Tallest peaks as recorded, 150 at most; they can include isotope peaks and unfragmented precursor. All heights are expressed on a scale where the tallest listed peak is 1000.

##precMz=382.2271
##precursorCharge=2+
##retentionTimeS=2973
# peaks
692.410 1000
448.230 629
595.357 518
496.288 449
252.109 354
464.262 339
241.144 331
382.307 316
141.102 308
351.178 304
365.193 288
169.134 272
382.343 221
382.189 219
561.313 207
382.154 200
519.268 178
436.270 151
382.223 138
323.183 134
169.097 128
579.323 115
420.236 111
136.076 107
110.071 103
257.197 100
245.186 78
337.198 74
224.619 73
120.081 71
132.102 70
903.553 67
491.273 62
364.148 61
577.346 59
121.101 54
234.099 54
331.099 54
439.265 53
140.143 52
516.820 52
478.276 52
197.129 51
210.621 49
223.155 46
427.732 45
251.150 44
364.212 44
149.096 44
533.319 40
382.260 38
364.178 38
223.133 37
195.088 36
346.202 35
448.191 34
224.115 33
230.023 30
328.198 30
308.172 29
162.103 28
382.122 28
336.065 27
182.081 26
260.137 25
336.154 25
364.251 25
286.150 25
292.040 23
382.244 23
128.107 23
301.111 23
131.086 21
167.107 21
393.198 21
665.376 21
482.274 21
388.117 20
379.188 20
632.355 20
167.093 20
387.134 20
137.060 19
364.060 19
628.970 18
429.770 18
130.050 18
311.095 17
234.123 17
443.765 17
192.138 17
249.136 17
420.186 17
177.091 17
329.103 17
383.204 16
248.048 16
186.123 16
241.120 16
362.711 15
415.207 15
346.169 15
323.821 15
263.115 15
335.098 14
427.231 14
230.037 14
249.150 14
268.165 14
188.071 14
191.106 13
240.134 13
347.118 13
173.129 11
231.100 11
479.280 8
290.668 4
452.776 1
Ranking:
1. APVGGHIL | 99%
Modified residues: none
Formula: C35H58N10O9
Mass error: +1.1 ppm
Intensity explained: 48%
Protein: Unconventional myosin-Ic (MYO1C, O00159)
Location: 211-218
Precursor neutral mass: 762.440 Da
Order not shown by the fragments: G5-H6
Annotation:
110.07 imm H
132.10 y1
141.10 a2
169.10 b2
245.19 y2
252.11 internal GGH
260.14 b6^2
268.17 b3
308.17 internal GHI
351.18 internal VGGH
365.19 internal GGHI
439.27 y4
448.23 internal PVGGH
491.27 a6
496.29 y5
519.27 b6
561.31 internal PVGGHI
595.36 y6
632.36 b7
692.41 y7

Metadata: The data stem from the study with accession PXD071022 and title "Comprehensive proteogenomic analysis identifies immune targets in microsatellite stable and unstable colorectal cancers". The sample material stems from Homo sapiens. Sample details: material: primary tumor tissue (colon); clinical group: colorectal adenocarcinoma; extract: HLA class I peptides (W6/32 immunoprecipitation). No protease was used to prepare these peptides. Data acquired on Orbitrap Ascend.